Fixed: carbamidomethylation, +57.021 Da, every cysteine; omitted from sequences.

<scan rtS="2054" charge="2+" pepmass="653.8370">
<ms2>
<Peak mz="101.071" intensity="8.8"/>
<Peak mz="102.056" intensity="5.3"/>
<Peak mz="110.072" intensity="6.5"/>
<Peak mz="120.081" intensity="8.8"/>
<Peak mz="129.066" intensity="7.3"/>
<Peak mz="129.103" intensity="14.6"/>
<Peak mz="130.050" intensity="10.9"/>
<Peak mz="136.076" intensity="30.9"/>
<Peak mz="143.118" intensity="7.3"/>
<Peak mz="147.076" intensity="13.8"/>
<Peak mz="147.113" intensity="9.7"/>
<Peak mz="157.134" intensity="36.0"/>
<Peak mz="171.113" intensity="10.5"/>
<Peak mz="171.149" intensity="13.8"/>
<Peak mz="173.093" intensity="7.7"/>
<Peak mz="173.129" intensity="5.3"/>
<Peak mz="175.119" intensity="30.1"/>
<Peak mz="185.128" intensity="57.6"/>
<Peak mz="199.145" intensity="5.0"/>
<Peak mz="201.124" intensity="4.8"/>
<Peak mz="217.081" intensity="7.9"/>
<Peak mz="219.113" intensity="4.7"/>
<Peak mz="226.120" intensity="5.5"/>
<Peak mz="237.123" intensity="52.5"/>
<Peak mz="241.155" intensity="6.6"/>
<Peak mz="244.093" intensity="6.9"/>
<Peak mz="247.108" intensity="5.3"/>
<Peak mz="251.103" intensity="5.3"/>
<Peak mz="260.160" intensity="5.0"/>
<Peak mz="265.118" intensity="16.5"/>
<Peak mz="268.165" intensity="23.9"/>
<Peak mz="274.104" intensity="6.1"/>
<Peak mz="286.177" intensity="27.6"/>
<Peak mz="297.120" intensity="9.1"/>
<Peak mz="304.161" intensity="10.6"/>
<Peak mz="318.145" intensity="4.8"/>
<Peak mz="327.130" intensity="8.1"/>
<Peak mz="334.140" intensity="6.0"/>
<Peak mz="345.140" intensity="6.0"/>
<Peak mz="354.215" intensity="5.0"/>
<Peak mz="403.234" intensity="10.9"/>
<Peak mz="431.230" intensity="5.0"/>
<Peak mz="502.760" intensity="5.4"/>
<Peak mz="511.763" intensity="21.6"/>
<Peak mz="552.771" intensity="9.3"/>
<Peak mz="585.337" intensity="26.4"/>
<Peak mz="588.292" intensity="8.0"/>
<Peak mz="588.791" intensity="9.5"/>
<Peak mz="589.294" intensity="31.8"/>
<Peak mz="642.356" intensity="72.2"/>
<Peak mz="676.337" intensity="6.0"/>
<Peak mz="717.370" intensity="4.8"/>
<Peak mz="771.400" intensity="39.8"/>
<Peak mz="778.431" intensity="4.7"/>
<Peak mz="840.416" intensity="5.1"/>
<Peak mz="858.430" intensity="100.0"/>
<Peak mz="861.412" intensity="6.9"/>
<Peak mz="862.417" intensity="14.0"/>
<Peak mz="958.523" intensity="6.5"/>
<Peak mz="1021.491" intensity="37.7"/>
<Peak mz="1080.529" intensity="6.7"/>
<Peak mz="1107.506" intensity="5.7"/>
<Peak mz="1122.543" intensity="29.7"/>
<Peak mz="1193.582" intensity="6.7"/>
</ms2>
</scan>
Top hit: LATYSEGPAIER
Confidence in the match: 0.99
Competing matches: none
Modified residues: none; Formula: C57H91N15O20; Monoisotopic mass: 1305.6565 Da; Mass error: +2.3 ppm; Matched intensity: 68%; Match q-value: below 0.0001; Protein's organism: Myxococcus xanthus; Observed mass: 1305.659 Da
Peak identities:
102.056,Imm-E
136.076,Imm-Y
157.134,a2
173.093,int AT
175.119,y1
185.128,b2
217.081,int SE
226.120,int GPA
237.123,int TY-CO
247.108,int TY-H2O
251.103,int YS
265.118,int TY
268.165,b3-H2O
274.104,int SEG
286.177,b3
304.161,y2
431.230,b4-H2O
552.771,y10-H2O++
585.337,y5
588.292,y11-H2O++
588.791,y11-H2O++ M+1
642.356,y6
771.400,y7
840.416,y8-H2O
858.430,y8
1021.491,y9
1122.543,y10
1193.582,y11

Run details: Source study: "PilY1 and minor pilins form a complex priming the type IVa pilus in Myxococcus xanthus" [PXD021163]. Taxon: Myxococcus xanthus DK 1622. Sample conditions: strain: DK1622 derivative. Protease used: trypsin. Measured on Q Exactive.